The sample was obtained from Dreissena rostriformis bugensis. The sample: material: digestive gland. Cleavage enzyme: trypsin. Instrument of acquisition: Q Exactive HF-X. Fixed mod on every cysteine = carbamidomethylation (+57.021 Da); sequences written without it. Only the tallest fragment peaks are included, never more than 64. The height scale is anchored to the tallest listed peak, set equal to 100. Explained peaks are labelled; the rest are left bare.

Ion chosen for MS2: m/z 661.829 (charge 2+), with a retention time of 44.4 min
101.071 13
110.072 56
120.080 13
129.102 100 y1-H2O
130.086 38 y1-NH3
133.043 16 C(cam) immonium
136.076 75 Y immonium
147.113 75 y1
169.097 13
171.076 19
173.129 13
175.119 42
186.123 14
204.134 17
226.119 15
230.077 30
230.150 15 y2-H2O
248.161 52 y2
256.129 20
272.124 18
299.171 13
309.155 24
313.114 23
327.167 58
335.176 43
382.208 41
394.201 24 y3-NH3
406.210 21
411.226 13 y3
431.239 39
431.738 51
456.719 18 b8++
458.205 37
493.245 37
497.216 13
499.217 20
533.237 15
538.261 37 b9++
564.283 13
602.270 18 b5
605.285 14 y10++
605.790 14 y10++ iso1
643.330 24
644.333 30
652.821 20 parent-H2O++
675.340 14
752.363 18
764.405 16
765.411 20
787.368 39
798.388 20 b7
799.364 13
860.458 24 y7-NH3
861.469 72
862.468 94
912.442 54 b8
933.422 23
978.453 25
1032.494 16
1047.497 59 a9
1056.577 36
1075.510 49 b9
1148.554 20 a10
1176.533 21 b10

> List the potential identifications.
LGCDRPVNYTK
Posterior probability: 0.99

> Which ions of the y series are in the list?
y1, y2, y3 and y10.

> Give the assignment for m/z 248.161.
m/z 248.161 represents y2, namely the last 2 residues (TK), charge 1+.

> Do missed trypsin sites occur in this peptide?
Zero.

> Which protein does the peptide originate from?
15-oxoprostaglandin 13-reductase (DPMN_053644, A0A9D4CP60, Dreissena polymorpha), residues 190 to 200.